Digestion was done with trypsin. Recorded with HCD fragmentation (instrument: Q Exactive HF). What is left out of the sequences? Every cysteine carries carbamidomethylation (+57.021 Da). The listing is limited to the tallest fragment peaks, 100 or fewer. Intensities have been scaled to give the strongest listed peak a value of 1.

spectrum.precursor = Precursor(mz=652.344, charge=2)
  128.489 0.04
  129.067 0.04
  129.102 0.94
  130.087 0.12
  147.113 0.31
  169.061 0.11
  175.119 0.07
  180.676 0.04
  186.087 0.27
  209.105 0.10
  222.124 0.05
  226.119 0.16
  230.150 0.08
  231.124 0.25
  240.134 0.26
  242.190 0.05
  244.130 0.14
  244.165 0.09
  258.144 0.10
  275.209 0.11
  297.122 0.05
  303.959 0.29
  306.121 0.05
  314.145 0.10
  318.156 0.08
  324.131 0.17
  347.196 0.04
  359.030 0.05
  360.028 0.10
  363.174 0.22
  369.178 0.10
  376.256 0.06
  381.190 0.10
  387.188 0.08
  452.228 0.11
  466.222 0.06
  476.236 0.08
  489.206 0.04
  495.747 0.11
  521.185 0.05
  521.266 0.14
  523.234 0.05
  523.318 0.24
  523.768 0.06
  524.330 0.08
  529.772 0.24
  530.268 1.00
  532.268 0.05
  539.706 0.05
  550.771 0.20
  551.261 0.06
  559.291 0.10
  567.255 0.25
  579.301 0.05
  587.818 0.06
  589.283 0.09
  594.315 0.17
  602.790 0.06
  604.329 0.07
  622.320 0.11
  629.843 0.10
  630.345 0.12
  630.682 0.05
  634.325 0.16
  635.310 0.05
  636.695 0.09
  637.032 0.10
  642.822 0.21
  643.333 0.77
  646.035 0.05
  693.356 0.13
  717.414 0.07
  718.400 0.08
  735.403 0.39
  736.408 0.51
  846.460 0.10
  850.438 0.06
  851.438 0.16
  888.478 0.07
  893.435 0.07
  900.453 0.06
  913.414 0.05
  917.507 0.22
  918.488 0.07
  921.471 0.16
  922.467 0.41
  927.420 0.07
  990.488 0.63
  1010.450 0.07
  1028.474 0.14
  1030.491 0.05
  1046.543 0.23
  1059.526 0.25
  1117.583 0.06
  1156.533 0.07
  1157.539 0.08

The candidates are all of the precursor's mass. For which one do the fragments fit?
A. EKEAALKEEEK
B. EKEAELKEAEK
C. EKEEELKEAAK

Option: B; peptide: EKEAELKEAEK. b and y ions that find a matching peak: 8 for A, 12 for B and 7 for C.

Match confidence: 99%
Marked peaks: y1-H2O 129.102, precursor-H2O 2+ 643.333, y1 147.113, b2-H2O 240.134, y9 1046.543, y8 917.507, y1-NH3 130.087, b2 258.144, b3-H2O 369.178, y7 846.460, a2 230.150, b3 387.188, y4 476.236, y5 604.329, y6 717.414, y9 2+ 523.768, y8-NH3 900.453, y10 2+ 587.818, y10-NH3 2+ 579.301, y3 347.196